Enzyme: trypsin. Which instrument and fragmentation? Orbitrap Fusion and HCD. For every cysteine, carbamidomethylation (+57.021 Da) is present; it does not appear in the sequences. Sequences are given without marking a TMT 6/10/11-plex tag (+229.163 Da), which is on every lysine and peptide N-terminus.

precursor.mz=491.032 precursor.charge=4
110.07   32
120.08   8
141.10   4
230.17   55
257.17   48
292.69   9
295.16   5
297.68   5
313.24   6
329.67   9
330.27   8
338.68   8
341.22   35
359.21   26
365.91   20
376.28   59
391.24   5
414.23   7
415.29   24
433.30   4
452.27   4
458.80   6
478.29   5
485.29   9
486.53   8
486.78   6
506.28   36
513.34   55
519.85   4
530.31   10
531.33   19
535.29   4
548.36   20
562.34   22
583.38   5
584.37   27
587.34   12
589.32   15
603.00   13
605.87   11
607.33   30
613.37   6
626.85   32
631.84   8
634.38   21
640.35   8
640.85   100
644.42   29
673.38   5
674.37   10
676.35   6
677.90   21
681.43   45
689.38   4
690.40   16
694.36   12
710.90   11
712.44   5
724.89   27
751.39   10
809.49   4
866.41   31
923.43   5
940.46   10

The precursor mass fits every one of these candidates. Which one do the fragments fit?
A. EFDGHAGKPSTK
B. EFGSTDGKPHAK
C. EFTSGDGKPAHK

Answer: C
Ion types: b and y; matched: 3 for A, 16 for B and 24 for C.

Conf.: confident
Marked peaks: y1 = 376.28; y2 = 513.34; y2^2 = 257.17; y3 = 584.37; y3^2 = 292.69; y4 = 681.43; y4^2 = 341.22; y5^2 = 519.85; y6^2 = 548.36; y6^3 = 365.91; y7^2 = 605.87; y8^2 = 634.38; y9^2 = 677.90; y9^3 = 452.27; b1 = 359.21; b2 = 506.28; b3 = 607.33; b4 = 694.36; b5 = 751.39; b6 = 866.41; b7 = 923.43; b8^2 = 640.85; b9^2 = 689.38; b10^2 = 724.89; b3-H2O = 589.32; b4-H2O = 676.35; b8-H2O^2 = 631.84; a2 = 478.29; precursor-H2O^4 = 486.53; precursor-NH3^4 = 486.78; GK internal = 415.29; DGK internal = 530.31; GKPA internal = 583.38; GDGK internal = 587.34; imm. H = 110.07; imm. F = 120.08; whole tag = 230.17